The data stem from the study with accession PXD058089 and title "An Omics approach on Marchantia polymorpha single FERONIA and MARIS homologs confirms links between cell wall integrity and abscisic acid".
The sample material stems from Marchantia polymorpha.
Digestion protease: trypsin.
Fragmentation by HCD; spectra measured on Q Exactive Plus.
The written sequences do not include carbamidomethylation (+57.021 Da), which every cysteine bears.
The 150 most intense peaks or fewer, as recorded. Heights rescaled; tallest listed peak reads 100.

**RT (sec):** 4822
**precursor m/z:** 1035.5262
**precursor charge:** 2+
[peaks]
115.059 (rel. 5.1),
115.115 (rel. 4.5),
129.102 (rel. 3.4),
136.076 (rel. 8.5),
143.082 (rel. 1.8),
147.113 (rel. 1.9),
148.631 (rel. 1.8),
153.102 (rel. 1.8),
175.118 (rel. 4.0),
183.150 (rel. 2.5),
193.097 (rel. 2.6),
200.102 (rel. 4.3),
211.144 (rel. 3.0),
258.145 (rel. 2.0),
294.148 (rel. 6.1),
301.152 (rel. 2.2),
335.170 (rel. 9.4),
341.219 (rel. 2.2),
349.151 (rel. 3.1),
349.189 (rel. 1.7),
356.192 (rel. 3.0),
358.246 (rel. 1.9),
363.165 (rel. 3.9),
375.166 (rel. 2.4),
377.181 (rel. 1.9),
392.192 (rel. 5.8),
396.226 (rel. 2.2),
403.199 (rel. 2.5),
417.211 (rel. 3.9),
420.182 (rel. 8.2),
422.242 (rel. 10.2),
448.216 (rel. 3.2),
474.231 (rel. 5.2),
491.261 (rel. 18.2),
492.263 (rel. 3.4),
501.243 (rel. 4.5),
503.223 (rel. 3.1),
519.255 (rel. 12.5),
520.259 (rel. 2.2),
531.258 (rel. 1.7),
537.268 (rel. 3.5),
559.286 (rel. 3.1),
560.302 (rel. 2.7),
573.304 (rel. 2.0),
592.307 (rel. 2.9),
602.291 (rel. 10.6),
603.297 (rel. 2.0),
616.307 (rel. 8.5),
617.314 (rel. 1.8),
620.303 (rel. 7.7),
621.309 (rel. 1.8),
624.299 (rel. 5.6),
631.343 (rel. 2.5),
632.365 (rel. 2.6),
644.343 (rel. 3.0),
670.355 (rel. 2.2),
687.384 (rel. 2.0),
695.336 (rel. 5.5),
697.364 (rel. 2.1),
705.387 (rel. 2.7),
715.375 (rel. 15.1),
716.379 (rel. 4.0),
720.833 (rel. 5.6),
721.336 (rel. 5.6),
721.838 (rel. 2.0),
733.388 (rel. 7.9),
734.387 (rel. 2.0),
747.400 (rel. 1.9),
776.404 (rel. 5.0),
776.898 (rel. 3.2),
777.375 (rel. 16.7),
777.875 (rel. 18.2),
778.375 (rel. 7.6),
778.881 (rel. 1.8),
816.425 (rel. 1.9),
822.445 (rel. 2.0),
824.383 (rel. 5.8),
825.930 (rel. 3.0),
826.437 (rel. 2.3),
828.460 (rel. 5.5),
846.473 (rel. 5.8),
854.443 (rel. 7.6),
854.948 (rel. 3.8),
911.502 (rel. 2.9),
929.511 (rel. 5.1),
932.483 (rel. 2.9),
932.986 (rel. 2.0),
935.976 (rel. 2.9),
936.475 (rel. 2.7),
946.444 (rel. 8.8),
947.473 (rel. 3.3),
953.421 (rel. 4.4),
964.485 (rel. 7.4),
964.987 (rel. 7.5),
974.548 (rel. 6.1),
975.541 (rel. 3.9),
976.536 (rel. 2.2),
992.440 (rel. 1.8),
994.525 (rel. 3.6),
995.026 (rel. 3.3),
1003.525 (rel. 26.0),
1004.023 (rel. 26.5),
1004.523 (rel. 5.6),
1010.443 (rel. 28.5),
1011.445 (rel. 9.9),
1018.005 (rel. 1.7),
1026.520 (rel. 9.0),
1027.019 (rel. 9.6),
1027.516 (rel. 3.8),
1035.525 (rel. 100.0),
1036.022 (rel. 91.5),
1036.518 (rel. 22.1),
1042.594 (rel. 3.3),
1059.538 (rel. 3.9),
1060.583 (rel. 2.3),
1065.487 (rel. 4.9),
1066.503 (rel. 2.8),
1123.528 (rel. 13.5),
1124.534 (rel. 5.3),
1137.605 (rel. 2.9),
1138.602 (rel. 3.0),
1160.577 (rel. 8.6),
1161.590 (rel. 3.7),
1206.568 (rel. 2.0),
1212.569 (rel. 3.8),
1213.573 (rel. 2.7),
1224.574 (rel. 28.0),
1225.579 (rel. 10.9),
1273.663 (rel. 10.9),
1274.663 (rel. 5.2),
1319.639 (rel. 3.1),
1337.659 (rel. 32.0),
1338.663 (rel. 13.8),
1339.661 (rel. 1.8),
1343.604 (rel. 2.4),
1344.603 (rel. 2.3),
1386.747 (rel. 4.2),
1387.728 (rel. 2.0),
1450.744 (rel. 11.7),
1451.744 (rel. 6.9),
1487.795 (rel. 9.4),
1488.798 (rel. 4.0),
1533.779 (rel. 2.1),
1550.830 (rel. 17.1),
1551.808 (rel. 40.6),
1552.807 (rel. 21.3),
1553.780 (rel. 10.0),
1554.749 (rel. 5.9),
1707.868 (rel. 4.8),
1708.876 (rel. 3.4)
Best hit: AAGYGVTILTLGEEASDKM(+15.99)K (99%)
Theoretical neutral mass: 2069.0351 Da
Mass error: +1.3 ppm
Bond coverage: 18 of 19
Precursor neutral mass: 2069.038 Da
Residues whose order the peaks leave open: none
Matched peaks: y(1)-H2O 129.102; imm(Y) 136.076; b(2) 143.082; y(1) 147.113; b(3) 200.102; internal GVT 258.145; y(2) 294.148; a(4) 335.170; internal AGYG 349.151; y(3)-CH4SO 358.246; b(4) 363.165; internal GYGV 377.181; y(3) 422.242; a(6) 491.261; a(6) isotope 492.263; b(6)-H2O 501.243; b(6) 519.255; b(6) isotope 520.259; y(4) 537.268; y(5)-CH4SO 560.302; a(7) 592.307; b(7)-H2O 602.291; b(7)-H2O isotope 603.297; b(7) 620.303; b(7) isotope 621.309; y(5) 624.299; y(6)-CH4SO 631.343; y(6) 695.336; a(8) 705.387; b(8)-H2O 715.375; b(8)-H2O isotope 716.379; b(8) 733.388; b(8) isotope 734.387; y(14)(2+) 776.404; y(14)(2+) isotope 776.898; y(16)-CH4SO(2+) 822.445; y(7) 824.383; y(15)(2+) 825.930; y(15)(2+) isotope 826.437; b(9)-H2O 828.460; b(9) 846.473; y(16)(2+) 854.443; y(16)(2+) isotope 854.948; b(10)-H2O 929.511; y(18)-CH4SO(2+) 932.483; y(18)-CH4SO(2+) isotope 932.986; y(17)(2+) 935.976; y(17)(2+) isotope 936.475; y(9)-CH4SO 946.444; y(8) 953.421; y(18)(2+) 964.485; y(18)(2+) isotope 964.987; y(9)-H2O 992.440; parent-CH4SO(2+) 1003.525; parent-CH4SO(2+) isotope 1004.023; parent-CH4SO(2+) 2nd isotope 1004.523; y(9) 1010.443; y(9) isotope 1011.445; parent-H2O(2+) 1026.520; parent-H2O(2+) isotope 1027.019; parent-H2O(2+) 2nd isotope 1027.516; parent(2+) 1035.525; parent(2+) isotope 1036.022; parent(2+) 2nd isotope 1036.518; b(11)-H2O 1042.594; y(10) 1123.528; y(10) isotope 1124.534; y(11)-CH4SO 1160.577; y(11)-CH4SO isotope 1161.590; y(11)-H2O 1206.568; y(11) 1224.574; y(11) isotope 1225.579; y(12)-CH4SO 1273.663; y(12)-CH4SO isotope 1274.663; y(12)-H2O 1319.639; y(12) 1337.659; y(12) isotope 1338.663; y(12) 2nd isotope 1339.661; y(13)-CH4SO 1386.747; y(13) 1450.744; y(13) isotope 1451.744; y(14)-CH4SO 1487.795; y(14)-CH4SO isotope 1488.798; b(16) 1533.779; y(16) 1707.868; y(16) isotope 1708.876